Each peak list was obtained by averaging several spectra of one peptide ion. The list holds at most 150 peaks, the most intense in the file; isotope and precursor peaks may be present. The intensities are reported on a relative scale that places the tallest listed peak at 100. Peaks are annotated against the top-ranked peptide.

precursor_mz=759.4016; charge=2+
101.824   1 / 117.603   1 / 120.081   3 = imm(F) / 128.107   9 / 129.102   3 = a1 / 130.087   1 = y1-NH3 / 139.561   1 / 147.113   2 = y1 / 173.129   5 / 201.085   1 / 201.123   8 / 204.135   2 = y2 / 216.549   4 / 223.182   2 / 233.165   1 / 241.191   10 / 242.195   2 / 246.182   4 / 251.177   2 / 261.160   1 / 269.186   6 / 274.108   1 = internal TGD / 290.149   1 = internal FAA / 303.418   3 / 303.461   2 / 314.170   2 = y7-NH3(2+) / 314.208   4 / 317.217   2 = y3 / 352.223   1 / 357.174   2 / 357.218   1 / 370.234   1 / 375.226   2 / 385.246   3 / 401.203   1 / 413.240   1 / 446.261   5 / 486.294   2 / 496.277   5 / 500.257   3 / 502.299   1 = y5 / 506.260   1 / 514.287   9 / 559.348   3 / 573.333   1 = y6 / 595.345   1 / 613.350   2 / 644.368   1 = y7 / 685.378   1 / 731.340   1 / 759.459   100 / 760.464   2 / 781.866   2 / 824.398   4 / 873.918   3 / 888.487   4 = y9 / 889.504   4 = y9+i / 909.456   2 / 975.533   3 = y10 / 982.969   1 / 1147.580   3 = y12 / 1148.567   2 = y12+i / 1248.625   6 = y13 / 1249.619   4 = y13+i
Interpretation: (+43.01)-LLTGDSPFAANALGK
Estimated confidence: very high
Monoisotopic mass: 1516.7886 Da; Intensity explained: 18%; Cleavages seen: 10 of 14; Protein: Protein/nucleic acid deglycase 1 (hchA, P31658); Position in protein: 257-271; Species: Escherichia coli; Residues the ladder does not order: L1-L2, G4-D5, P7-F8, N11-A12

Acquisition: The material is from Escherichia coli. Fragmentation technique: HCD.